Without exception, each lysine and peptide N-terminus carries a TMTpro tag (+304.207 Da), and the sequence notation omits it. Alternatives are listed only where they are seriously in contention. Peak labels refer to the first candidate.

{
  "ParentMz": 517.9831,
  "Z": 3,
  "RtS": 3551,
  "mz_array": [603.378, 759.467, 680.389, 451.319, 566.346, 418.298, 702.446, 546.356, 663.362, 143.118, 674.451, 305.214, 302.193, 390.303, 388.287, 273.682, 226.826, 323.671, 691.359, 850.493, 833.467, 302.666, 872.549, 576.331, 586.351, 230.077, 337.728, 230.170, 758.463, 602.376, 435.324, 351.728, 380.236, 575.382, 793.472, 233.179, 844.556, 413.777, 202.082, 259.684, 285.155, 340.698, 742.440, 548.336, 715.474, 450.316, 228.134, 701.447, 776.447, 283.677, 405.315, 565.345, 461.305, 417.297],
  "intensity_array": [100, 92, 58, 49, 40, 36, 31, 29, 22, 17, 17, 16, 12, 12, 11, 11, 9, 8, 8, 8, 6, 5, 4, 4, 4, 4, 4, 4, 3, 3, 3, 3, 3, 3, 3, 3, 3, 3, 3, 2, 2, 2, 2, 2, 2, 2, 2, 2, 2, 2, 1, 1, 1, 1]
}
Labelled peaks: 451.319 [y1 +K], 566.346 [y2 +D], 283.677 [y2++], 680.389 [y3 +N], 340.698 [y3++], 793.472 [y4 +I], 850.493 [y5 +G], 418.298 [b1 +L], 546.356 [b2 +Q], 603.378 [b3 +G], 702.446 [b4 +V], 759.467 [b5 +G], 872.549 [b6 +I], 548.336 [y2-H2O], 663.362 [y3-NH3], 776.447 [y4-NH3], 833.467 [y5-NH3], 586.351 [b3-NH3], 742.440 [b5-NH3], 390.303 [a1], 575.382 [a3], 674.451 [a4], 844.556 [a6], 202.082 [int. ND-CO], 228.134 [int. IN], 230.077 [int. ND], 285.155 [int. QGV], 305.214 [intact tag]
Possible identities:
1. LQGVGINDK, confident
Modifications: only the fixed ones
Formula: C56[13C]14H120N14[15N]4O20
Error: -0.2 ppm
Matched intensity: 81%
Bonds covered: 8 of 8
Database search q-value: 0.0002
Protein: DNA-directed RNA polymerase subunit beta' (rpoC, Q6MJ10)
Position in protein: 1223-1231
Organism: Bdellovibrio bacteriovorus
Measured neutral mass: 1550.927 Da
Stretches of unproven order: none

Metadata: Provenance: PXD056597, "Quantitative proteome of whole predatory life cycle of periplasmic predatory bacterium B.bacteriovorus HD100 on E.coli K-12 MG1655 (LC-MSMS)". Taxonomy: Bdellovibrio bacteriovorus HD100. Recorded for this sample: strain: HD100 and K-12 MG1655; material: cell pellet; genotype: wild type; medium: Ca/HEPES buffer. The protease here was trypsin. MS used: Orbitrap Fusion Lumos.